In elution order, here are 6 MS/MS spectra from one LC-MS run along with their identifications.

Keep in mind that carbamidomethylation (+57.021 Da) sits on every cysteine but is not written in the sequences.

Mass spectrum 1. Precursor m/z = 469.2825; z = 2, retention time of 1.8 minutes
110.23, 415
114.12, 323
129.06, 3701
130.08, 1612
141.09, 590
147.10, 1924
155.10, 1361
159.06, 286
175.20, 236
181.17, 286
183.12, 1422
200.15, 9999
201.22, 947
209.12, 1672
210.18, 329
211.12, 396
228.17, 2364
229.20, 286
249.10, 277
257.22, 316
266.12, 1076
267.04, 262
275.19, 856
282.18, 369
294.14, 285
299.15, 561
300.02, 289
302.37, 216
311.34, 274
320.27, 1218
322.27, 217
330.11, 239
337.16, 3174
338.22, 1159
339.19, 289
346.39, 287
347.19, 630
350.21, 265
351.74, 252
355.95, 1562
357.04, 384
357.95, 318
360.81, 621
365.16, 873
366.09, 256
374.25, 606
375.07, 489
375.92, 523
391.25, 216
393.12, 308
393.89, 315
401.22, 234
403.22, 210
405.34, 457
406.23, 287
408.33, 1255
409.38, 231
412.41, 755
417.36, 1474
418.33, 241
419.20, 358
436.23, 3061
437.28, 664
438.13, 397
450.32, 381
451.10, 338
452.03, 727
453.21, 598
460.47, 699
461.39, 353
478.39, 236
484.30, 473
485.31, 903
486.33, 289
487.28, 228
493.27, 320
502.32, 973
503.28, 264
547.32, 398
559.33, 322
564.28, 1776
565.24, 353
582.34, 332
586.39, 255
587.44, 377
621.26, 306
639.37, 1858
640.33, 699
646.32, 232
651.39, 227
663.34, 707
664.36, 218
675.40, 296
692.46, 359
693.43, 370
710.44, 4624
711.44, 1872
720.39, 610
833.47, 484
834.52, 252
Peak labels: 147.10 y1 +K, 275.19 y2 +K, 374.25 y3 +V, 502.32 y4 +Q, 639.37 y5 +H, 320.27 y5++, 710.44 y6 +A, 355.95 y6++, 228.17 b2 +NI, 299.15 b3 +A, 436.23 b4 +H, 564.28 b5 +Q, 663.34 b6 +V, 129.06 y1-H2O, 257.22 y2-H2O, 485.31 y4-NH3, 693.43 y6-NH3, 211.12 b2-NH3, 282.18 b3-NH3, 419.20 b4-NH3, 646.32 b6-NH3, 200.15 a2, 437.28 b4 13C, 486.33 y4-NH3 13C, 503.28 y4 13C, 565.24 b5 13C, 640.33 y5 13C, 664.36 b6 13C, 711.44 y6 13C
Rank 1: NIAHQVKK
Conf.: confident, 99%

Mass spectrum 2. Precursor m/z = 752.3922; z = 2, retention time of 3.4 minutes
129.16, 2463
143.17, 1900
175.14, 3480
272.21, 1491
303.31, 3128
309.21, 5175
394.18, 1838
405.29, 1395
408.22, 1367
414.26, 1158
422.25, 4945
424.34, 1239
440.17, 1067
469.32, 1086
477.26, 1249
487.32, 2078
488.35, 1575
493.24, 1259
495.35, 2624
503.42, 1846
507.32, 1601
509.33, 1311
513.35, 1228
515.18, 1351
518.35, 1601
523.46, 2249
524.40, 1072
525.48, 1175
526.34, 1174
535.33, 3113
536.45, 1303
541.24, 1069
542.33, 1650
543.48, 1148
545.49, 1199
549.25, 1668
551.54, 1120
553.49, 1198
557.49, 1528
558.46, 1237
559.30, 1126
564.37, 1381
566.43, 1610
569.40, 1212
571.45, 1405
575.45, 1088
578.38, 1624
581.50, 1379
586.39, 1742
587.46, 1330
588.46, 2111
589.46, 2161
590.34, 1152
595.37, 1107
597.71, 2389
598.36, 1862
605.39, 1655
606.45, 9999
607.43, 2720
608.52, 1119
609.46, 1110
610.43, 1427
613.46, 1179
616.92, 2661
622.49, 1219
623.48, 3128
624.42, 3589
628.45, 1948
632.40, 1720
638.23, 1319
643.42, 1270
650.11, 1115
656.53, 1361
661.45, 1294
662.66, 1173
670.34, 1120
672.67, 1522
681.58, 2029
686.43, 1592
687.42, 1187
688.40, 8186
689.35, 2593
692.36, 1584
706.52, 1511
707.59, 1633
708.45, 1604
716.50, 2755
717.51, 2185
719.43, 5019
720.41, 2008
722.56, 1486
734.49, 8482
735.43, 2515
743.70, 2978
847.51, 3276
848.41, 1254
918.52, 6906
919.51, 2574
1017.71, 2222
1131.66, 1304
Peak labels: 175.14 y1 +R, 303.31 y2 +K, 503.42 y4 +AE, 632.40 y5 +E, 719.43 y6 +S, 847.51 y7 +K, 918.52 y8 +A, 1017.71 y9 +V, 509.33 y9++, 1131.66 y10 +N, 616.92 y11++ +T, 681.58 y12++ +E, 143.17 b2 +AA, 272.21 b3 +E, 487.32 b5 +TN, 586.39 b6 +V, 414.26 y3-H2O, 469.32 b5-H2O, 569.40 b6-NH3, 743.70 precursor-H2O++, 720.41 y6 13C, 848.41 y7 13C, 919.51 y8 13C
Rank 1: AAETNVAKSEAEKR
Conf.: confident, 99%

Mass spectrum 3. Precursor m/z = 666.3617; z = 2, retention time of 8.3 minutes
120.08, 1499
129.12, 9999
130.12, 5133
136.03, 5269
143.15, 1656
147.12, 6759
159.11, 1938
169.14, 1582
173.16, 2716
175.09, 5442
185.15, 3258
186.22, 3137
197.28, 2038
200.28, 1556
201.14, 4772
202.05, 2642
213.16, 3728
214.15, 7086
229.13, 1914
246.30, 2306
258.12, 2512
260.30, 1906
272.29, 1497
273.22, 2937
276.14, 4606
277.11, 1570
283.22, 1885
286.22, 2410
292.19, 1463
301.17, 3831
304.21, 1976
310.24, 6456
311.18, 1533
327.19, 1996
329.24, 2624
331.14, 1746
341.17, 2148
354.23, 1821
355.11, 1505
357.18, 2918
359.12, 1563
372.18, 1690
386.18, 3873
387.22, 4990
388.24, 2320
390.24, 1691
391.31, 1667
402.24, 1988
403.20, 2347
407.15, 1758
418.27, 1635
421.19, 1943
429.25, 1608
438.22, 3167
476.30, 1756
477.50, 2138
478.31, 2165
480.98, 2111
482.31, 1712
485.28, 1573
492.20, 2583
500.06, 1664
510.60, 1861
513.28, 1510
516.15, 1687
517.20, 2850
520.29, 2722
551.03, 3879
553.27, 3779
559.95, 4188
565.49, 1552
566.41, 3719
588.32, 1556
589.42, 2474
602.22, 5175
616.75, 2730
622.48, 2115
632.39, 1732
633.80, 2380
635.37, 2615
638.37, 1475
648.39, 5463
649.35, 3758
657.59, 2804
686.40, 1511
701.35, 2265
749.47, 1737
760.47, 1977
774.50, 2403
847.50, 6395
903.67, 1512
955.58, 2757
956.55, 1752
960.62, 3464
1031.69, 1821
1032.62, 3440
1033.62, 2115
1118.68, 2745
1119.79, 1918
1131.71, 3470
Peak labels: 147.12 y1 +K, 260.30 y2 +I, 388.24 y3 +Q, 517.20 y4 +E, 632.39 y5 +D, 760.47 y6 +K, 847.50 y7 +S, 960.62 y8 +L, 480.98 y8++, 1031.69 y9 +A, 1118.68 y10 +S, 559.95 y10++, 214.15 b2 +VN, 301.17 b3 +S, 372.18 b4 +A, 485.28 b5 +L, 129.12 y1-H2O, 283.22 b3-H2O, 354.23 b4-H2O, 273.22 a3, 657.59 precursor-H2O++, 1119.79 y10 13C
Rank 1: VNSALSKDEQIK
Conf.: confident, 99%

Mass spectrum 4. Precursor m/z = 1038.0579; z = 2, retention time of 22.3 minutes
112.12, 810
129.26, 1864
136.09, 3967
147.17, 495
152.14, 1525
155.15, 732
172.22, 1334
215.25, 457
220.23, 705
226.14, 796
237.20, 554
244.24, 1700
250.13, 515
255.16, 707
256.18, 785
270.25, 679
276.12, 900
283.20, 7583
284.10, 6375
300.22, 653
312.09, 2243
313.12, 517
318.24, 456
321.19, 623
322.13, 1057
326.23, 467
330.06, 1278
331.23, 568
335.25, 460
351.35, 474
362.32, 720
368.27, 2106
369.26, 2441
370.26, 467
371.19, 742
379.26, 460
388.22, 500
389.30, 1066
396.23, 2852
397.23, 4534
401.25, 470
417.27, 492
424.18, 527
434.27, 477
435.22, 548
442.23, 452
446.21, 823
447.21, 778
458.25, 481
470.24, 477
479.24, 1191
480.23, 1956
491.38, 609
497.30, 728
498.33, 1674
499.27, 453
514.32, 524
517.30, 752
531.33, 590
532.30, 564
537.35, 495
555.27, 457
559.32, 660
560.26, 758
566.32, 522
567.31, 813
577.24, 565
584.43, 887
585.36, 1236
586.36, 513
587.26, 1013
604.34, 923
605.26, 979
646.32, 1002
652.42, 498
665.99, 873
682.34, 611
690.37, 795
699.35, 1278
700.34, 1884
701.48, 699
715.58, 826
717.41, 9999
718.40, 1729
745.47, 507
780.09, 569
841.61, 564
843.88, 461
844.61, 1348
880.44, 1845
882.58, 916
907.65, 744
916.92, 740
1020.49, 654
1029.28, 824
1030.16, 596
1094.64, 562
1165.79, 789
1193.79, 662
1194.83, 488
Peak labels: 147.17 y1 +K, 244.24 y2 +P, 388.22 y4 +GS, 517.30 y5 +E, 646.32 y6 +E, 745.47 y7 +V, 882.58 y8 +H, 276.12 b2 +FK, 389.30 b3 +L, 587.26 b5 +PT, 1094.64 b9, 1193.79 b10 +V, 665.99 b11++ +H, 715.58 b12++ +V, 226.14 y2-H2O, 841.61 b7-NH3, 458.25 a4, 559.32 a5, 1029.28 precursor-H2O++, 1194.83 b10 13C
Rank 1: FKLPTDRVHVHVEEGSPK
Conf.: probable, 90%

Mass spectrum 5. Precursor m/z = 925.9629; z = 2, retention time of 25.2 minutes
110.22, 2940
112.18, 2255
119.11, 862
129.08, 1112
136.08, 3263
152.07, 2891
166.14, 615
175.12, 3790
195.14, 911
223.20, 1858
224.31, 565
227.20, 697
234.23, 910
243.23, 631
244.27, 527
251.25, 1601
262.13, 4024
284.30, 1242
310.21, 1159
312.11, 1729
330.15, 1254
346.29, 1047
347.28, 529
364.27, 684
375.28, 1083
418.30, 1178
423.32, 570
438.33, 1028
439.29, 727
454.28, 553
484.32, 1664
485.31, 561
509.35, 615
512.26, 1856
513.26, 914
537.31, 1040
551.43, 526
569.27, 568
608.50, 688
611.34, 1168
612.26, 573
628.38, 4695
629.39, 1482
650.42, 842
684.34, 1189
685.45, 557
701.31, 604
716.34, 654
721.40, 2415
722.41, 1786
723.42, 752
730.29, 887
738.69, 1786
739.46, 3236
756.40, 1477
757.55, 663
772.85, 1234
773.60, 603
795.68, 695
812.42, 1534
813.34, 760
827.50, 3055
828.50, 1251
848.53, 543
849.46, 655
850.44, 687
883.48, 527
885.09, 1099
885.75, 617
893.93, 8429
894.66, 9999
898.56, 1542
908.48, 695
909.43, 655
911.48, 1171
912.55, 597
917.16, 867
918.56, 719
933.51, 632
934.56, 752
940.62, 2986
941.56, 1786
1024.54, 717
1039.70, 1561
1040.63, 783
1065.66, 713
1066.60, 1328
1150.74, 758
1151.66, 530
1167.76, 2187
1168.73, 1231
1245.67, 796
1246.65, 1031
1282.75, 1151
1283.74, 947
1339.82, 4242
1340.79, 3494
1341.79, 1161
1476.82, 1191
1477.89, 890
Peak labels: 175.12 y1 +R, 418.30 y4 +GAD, 628.38 y6 +PL, 756.40 y7 +Q, 827.50 y8 +A, 940.62 y9 +L, 1039.70 y10 +V, 1167.76 y11 +Q, 1282.75 y12 +D, 1339.82 y13 +G, 1476.82 y14 +H, 795.68 y15++ +I, 262.13 b2 +TC, 375.28 b3 +I, 512.26 b4 +H, 569.27 b5 +G, 684.34 b6 +D, 812.42 b7 +Q, 911.48 b8 +V, 1024.54 b9 +L, 611.34 y6-NH3, 1150.74 y11-NH3, 551.43 b5-H2O, 234.23 a2, 484.32 a4, 883.48 a8, 917.16 precursor-H2O++, 110.22 immonium H, 612.26 y6-NH3 13C, 629.39 y6 13C, 685.45 b6 13C, 757.55 y7 13C, 813.34 b7 13C, 828.50 y8 13C, 912.55 b8 13C, 941.56 y9 13C, 1040.63 y10 13C, 1151.66 y11-NH3 13C, 1168.73 y11 13C, 1283.74 y12 13C, 1340.79 y13 13C, 1477.89 y14 13C
Rank 1: TCIHGDQVLAQPLGADR
Conf.: confident, 99%

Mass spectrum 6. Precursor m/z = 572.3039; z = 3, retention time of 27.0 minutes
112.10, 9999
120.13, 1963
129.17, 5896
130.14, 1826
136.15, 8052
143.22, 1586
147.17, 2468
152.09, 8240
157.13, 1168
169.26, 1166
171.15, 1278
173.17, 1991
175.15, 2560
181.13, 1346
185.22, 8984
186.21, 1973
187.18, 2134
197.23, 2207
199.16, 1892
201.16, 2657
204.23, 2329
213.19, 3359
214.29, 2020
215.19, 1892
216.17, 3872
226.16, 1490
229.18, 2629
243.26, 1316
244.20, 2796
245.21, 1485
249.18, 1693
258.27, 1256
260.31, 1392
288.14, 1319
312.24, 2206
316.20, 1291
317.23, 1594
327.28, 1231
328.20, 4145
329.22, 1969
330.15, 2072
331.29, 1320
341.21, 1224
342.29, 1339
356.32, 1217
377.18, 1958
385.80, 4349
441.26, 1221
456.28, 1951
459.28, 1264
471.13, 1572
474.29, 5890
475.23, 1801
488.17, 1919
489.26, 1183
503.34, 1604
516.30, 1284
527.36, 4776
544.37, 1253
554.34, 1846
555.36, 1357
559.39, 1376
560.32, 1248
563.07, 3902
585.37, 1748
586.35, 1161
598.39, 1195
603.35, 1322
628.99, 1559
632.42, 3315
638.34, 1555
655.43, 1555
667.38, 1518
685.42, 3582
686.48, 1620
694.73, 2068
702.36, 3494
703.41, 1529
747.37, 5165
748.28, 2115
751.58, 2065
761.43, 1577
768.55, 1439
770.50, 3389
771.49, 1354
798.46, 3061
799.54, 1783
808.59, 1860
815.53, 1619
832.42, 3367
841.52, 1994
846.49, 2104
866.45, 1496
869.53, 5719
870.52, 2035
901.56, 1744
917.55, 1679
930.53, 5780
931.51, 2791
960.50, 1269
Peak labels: 147.17 y1 +K, 260.31 y2 +I, 331.29 y3 +A, 503.34 y5 +GD, 632.42 y6 +E, 747.37 y7 +D, 846.49 y8 +V, 917.55 y9 +A, 459.28 y9++, 559.39 y11++ +SL, 751.58 y14++ +RVE, 808.59 y16++ +GG, 157.13 b2 +VG, 598.39 b6, 685.42 b7 +S, 798.46 b8 +L, 869.53 b9 +A, 667.38 b7-H2O, 129.17 a2 or y1-H2O, 686.48 b7 13C, 748.28 y7 13C, 799.54 b8 13C, 870.52 b9 13C
Rank 1: VGGRVESLAVDEGDAIK
Conf.: confident, 99%

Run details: Derived from Escherichia coli. Clinical Escherichia coli and Klebsiella pneumoniae isolates were profiled by whole genome sequencing, broth microdilution susceptibility testing and shotgun proteomics to see which antimicrobial resistance proteins can be detected by LC-MS/MS and explain resistance to beta-lactams, aminoglycosides and fluoroquinolones. Protein abundances, including porins, were compared between resistant and susceptible isolates. Sample details: material: cell pellet; medium: Mueller-Hinton II broth; time: overnight culture. Digestion protease: trypsin. Acquired on Orbitrap Fusion Lumos with HCD. Fragment tolerance: 0.5 m/z.